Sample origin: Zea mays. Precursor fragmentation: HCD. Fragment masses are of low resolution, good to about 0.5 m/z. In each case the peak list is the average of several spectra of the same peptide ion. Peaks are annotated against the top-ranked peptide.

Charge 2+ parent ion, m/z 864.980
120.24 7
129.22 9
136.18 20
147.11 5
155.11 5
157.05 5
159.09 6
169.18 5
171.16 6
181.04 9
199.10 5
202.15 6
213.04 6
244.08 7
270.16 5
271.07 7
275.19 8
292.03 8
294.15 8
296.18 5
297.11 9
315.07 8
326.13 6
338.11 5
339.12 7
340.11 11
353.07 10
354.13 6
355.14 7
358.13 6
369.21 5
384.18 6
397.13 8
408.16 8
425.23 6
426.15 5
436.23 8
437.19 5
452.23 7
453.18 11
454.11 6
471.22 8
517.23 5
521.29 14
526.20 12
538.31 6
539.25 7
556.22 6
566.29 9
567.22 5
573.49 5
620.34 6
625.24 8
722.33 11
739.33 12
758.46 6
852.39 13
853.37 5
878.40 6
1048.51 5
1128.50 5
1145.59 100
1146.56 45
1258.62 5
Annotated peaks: 1145.59 = y10, 1146.56 = y10 isotope, 521.29 = y4, 453.18 = b5-18, 566.29 = b6-18, 129.22 = y1-18, 471.22 = b5, 294.15 = y2, 120.24 = F immonium, 171.16 = b2, 384.18 = b4, 620.34 = y5, 556.22 = a6, 878.40 = y7, 270.16 = b3, 147.11 = y1, 1258.62 = y11, 1048.51 = y9, 1128.50 = y10-17, 573.49 = y10^2+
Interpretation: IGVNSIPGIEEVNIFK (secure)
Elemental formula: C79H129N19O24; Monoisotopic mass: 1727.9458 Da